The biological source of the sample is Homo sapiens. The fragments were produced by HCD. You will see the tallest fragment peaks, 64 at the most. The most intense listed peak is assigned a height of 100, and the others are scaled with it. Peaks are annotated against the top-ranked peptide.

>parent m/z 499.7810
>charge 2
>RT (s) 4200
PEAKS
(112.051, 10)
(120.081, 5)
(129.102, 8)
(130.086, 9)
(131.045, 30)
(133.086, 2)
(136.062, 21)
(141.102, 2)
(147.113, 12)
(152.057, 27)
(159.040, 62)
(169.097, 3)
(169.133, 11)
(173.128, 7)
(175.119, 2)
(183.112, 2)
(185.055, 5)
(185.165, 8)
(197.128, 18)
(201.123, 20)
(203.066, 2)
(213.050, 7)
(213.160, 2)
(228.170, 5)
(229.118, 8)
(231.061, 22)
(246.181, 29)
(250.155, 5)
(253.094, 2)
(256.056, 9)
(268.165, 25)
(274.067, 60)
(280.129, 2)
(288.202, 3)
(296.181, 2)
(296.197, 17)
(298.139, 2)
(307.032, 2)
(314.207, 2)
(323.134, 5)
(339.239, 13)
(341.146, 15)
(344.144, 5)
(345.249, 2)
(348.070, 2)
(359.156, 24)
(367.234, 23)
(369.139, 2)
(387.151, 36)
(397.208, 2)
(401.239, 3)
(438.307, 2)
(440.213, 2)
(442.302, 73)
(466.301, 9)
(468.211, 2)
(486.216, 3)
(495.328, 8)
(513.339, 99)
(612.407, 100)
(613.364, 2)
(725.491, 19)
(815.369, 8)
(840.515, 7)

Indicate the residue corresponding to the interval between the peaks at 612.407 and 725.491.
Spacing 113.084 -> leucine or isoleucine (L/I), residue mass 113.084.

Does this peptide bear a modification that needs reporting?
Yes, it carries carbamylation on the N-terminus.

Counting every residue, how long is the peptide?
It contains 9 residues.

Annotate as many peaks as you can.
y1 +K	147.11
y2 +V	246.18
y3 +V	345.25
y4 +P	442.30
y5 +A	513.34
y6 +V	612.41
y7 +L	725.49
y8 +D	840.52
b1 +(+43.01)-D	159.04
b2 +D	274.07
b3 +L	387.15
b4 +V	486.22
y1-18	129.10
y1-17	130.09
y2-18	228.17
b2-18	256.06
b3-18	369.14
b4-18	468.21
a1	131.05
a3	359.16
internal AP-28	141.10
internal AP	169.10
internal PV-28	169.13
internal LV-28	185.17
internal PV	197.13
internal DL-28	201.12
internal LV	213.16
internal DL	229.12
internal VAP	268.17
internal PVV	296.20
internal VAPV	367.23

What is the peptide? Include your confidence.
(+43.01)-DDLVAPVVK
Probability: 99%
Not ruled out: none found

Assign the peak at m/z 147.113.
The ion y1 accounts for m/z 147.113: the last residue (K), charge 1+.

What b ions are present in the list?
b1, b2, b3 and b4.